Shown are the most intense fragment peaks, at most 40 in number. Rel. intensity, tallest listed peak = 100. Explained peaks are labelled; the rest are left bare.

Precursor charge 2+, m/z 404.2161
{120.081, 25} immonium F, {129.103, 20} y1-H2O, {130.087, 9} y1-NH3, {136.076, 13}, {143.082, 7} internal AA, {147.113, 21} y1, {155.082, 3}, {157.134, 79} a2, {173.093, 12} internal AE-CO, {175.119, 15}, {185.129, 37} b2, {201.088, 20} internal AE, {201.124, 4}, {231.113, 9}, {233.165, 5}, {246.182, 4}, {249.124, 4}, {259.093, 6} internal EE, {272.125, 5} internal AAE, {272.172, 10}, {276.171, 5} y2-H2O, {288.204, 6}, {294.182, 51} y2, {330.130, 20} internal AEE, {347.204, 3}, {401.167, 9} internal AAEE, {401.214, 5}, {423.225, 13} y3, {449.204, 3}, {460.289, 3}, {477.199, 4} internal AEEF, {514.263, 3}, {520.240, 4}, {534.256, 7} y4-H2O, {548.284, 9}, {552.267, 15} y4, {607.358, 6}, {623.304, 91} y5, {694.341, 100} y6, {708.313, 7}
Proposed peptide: LAAEEFK
Assignment confidence: almost certain, 99%
PTMs: none; Chemical formula: C37H58N8O12; Theoretical neutral mass: 806.4174 Da; Precursor error: +0.3 ppm; Bond coverage: 6 of 6; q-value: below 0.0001; Observed mass: 806.418 Da; Residues the ladder does not order: none

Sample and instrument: This sample is of Homo sapiens origin. Recorded for this sample: material: stress granule immunoprecipitate; genotype: FUS wild type; treatment: anti-GFP pull-down (GFP-G3BP1); stress: sodium arsenite 0.5 mM. For digestion, trypsin was used. Data were collected with HCD fragmentation on Orbitrap Exploris 480.